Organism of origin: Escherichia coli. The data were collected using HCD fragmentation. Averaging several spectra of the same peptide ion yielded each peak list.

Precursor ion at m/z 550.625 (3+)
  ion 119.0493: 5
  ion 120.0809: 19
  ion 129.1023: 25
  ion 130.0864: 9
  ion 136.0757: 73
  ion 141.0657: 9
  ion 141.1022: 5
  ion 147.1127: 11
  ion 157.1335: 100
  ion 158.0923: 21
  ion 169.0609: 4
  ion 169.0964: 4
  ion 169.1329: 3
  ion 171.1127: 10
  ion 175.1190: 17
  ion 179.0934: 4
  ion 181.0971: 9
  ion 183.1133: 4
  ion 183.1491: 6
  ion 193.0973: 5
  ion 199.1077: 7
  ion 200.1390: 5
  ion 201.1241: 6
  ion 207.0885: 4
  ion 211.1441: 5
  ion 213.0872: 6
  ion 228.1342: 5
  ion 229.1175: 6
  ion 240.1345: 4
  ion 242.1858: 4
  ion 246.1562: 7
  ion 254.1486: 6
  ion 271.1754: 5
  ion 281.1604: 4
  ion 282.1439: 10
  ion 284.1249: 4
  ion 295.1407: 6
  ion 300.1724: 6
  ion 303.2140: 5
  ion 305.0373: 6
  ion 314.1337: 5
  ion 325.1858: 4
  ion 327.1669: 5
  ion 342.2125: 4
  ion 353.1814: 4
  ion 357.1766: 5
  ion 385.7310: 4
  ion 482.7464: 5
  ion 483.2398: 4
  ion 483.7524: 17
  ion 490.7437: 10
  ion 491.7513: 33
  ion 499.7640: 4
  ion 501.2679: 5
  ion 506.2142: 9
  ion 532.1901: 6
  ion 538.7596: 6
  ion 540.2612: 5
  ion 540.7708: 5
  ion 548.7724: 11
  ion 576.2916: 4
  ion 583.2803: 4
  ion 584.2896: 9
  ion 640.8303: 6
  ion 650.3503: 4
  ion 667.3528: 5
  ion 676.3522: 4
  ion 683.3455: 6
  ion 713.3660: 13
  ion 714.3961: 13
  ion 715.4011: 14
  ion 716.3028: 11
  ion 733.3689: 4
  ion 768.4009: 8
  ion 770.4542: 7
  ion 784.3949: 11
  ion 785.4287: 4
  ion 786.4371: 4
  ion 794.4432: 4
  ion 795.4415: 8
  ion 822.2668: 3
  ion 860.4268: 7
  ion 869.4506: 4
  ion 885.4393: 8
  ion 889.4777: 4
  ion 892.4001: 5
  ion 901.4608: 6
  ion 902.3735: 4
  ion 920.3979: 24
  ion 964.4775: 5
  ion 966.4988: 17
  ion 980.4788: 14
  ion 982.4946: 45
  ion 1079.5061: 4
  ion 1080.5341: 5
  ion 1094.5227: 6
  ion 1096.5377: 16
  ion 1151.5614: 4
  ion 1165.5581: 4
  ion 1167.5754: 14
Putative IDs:
1. AINALANPTTNSY[Oxidation]KR, probability 99%
Molecular formula: C70H116N22O24
Calculated monoisotopic mass: 1648.8533 Da
Explained intensity: 51%
Bonds covered: 11 of 14
Organism: Escherichia coli
Assignments:
| m/z | ion |
|---|---|
| 136.0757 | imm(Y) |
| 157.1335 | a2 |
| 158.0923 | y1-NH3 |
| 171.1127 | internal PT-CO |
| 175.1190 | y1 |
| 181.0971 | internal PT-H2O |
| 199.1077 | internal PT |
| 200.1390 | internal IN-CO |
| 228.1342 | internal IN |
| 271.1754 | a3 |
| 281.1604 | b3-H2O |
| 282.1439 | b3-NH3 |
| 303.2140 | y2 |
| 353.1814 | b4-NH3 |
| 482.7464 | y8-H2O++ |
| 483.2398 | y8-NH3++ |
| 491.7513 | y8++ |
| 540.2612 | y9-NH3++ |
| 540.7708 | y9-NH3++ iso1 |
| 548.7724 | y9++ |
| 584.2896 | y10++ |
| 640.8303 | y11++ |
| 667.3528 | y12-H2O++ |
| 676.3522 | y12++ |
| 683.3455 | y5 |
| 733.3689 | y13++ |
| 784.3949 | y6 |
| 885.4393 | y7 |
| 964.4775 | y8-H2O |
| 982.4946 | y8 |
| 1079.5061 | y9-NH3 |
| 1096.5377 | y9 |
| 1151.5614 | b12-NH3 |
| 1167.5754 | y10 |